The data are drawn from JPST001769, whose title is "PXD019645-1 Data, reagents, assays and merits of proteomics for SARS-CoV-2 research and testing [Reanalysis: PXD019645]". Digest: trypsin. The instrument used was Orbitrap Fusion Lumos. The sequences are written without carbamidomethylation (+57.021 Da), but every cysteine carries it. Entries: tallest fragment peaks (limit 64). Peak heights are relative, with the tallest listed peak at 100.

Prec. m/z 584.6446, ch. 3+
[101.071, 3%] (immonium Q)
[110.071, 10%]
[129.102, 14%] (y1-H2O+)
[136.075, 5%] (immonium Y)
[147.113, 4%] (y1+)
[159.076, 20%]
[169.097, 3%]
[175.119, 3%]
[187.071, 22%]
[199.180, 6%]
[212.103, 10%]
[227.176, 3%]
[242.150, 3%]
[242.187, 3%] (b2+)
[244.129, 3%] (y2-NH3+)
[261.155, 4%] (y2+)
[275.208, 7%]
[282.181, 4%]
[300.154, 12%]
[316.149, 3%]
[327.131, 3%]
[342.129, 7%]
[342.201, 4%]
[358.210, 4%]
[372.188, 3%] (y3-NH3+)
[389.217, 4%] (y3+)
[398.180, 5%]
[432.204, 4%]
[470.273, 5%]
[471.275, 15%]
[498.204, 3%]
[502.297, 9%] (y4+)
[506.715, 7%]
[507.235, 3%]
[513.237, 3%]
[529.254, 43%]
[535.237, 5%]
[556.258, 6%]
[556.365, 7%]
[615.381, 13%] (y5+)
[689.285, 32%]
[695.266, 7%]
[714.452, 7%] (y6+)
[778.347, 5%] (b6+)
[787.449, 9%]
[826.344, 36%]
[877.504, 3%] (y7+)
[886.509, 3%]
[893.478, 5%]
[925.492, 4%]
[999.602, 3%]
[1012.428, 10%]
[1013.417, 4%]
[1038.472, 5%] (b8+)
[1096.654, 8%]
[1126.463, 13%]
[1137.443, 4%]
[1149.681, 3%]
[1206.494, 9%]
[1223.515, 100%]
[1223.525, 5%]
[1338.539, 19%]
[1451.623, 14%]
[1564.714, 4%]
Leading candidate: LKEYDEPYVLLQNK
Posterior probability: 90%
Lower-ranked matches: none
Mods: none
Formula: C81H126N18O25
Error: -1.2 ppm
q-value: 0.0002
Residues the ladder does not order: L1-K2, E3-E6